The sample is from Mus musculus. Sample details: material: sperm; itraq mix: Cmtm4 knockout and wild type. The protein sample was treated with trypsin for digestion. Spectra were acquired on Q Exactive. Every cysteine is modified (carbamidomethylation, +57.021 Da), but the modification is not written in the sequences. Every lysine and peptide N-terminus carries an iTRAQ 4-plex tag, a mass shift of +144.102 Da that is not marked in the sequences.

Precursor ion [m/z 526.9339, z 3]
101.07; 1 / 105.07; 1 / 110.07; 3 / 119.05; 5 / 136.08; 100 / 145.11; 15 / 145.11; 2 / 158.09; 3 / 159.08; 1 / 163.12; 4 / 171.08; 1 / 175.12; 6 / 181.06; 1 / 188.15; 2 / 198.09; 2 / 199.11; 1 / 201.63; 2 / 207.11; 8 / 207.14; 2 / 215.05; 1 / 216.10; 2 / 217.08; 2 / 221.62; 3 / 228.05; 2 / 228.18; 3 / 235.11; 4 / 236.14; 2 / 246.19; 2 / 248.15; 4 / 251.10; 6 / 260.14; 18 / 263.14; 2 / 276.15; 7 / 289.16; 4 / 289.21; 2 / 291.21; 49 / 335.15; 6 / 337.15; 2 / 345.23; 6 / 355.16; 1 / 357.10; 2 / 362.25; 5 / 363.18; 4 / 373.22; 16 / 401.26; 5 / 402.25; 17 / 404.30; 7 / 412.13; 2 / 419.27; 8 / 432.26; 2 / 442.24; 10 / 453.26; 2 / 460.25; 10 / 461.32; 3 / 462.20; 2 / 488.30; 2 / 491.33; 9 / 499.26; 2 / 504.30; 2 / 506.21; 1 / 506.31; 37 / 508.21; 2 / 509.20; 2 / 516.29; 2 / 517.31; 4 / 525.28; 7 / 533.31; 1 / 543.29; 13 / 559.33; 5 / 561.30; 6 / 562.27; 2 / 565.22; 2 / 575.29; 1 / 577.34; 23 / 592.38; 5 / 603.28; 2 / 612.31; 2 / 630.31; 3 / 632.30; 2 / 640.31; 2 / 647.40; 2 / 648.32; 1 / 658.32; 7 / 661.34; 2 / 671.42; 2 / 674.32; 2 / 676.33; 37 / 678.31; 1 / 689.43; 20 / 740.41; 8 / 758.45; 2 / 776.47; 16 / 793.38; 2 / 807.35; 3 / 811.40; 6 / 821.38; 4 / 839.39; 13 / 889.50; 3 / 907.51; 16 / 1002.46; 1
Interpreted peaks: 291.21: y1+ +K, 419.27: y2+ +Q, 506.31: y3+ +S, 577.34: y4+ +A, 740.41: y5+ +Y, 260.14: b1+ +D, 373.22: b2+ +I, 460.25: b3+ +S, 561.30: b4+ +T, 676.33: b5+ +N[+0.9840], 839.39: b6+ +Y, 1002.46: b7+ +Y, 401.26: y2-H2O+, 402.25: y2-NH3+, 201.63: y2-NH3++, 488.30: y3-H2O+, 559.33: y4-H2O+, 442.24: b3-H2O+, 543.29: b4-H2O+, 658.32: b5-H2O+, 821.38: b6-H2O+, 345.23: a2+, 432.26: a3+, 533.31: a4+, 811.40: a6+, 159.08: int(AS), 198.09: int(SQ-H2O), 207.11: int(YA-CO), 216.10: int(SQ), 217.08: int(TN[+0.9840]), 235.11: int(YA), 101.07: imm. Q, 136.08: imm. Y, 145.11: tag ion
Sequence: DISTN[+0.9840]YYASQK
Probability correct: 99%
Alternatives: none
Molecular formula: C64[13C]6H107N15[15N]2O24 | Error: -1.1 ppm | Source protein: Endoplasmin (Hsp90b1, P08113) | Position in protein: 672-682 | Order taken from the database: none